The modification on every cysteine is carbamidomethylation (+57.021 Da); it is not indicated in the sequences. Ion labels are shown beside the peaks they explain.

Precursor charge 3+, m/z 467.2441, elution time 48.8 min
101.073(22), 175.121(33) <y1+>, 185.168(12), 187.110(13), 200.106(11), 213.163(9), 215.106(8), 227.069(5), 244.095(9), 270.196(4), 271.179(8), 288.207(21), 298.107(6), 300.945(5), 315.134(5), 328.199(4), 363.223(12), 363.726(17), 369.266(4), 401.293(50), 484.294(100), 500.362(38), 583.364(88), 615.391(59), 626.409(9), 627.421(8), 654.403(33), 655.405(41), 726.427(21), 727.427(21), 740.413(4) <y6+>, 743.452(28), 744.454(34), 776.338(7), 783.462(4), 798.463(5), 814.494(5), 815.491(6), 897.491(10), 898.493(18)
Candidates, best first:
- IDSTGWLSHLDR (prob. 0.60)
Observed mass: 1398.710 Da

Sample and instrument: Digestion enzyme: trypsin. The instrument was Q Exactive HF-X, and the fragmentation method was HCD.